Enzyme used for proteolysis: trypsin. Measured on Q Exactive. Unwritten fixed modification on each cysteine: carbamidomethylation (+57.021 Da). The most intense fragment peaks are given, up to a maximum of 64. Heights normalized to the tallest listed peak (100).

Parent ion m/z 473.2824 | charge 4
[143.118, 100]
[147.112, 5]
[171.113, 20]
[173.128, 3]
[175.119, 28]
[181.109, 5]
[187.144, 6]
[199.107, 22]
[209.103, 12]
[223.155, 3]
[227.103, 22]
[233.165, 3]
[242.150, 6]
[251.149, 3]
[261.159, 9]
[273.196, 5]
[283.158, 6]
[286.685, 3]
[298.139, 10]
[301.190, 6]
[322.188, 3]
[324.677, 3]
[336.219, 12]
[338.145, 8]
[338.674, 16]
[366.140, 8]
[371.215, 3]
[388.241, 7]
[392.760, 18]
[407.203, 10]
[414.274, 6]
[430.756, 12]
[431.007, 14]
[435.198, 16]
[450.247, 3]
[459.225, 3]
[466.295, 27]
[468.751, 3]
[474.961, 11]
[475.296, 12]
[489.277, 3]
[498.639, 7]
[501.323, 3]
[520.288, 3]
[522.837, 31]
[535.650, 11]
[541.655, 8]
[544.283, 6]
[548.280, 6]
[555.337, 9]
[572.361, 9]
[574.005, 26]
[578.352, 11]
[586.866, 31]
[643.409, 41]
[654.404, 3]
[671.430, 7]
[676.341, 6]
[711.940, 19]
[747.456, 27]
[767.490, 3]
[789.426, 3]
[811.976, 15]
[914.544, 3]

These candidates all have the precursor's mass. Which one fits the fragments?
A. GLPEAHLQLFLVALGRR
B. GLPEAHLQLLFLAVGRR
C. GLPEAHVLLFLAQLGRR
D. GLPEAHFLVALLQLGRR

GLPEAHLQLFLVALGRR, labeled A. Per candidate, the matched b and y ions number 20 for A, 16 for B, 12 for C and 12 for D.

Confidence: 0.99
Peak annotations: 143.118 [a2]; 171.113 [b2]; 175.119 [y1]; 181.109 [int(AH-28)]; 199.107 [int(PE-28)]; 209.103 [int(AH)]; 223.155 [int(HL-28)]; 227.103 [int(PE)]; 233.165 [int(LF-28)]; 242.150 [int(LQ)]; 251.149 [int(HL)]; 261.159 [int(LF)]; 286.685 [y5^2+]; 298.139 [int(PEA)]; 322.188 [int(AHL)]; 336.219 [y6^2+]; 338.145 [int(EAH)]; 371.215 [y3-17]; 388.241 [y3]; 392.760 [y7^2+]; 430.756 [y15^4+]; 431.007 [y15^4+ M+1]; 435.198 [int(PEAH)]; 450.247 [int(AHLQ)]; 466.295 [y8^2+]; 474.961 [y12^3+]; 475.296 [y12^3+ M+1]; 498.639 [y13^3+]; 501.323 [y4]; 522.837 [y9^2+]; 541.655 [y14^3+]; 548.280 [int(PEAHL)]; 555.337 [y5-17]; 572.361 [y5]; 574.005 [y15^3+]; 578.352 [y10-17^2+]; 586.866 [y10^2+]; 643.409 [y11^2+]; 654.404 [y6-17]; 671.430 [y6]; 676.341 [int(PEAHLQ)]; 711.940 [y12^2+]; 747.456 [y13^2+]; 767.490 [y7-17]; 811.976 [y14^2+]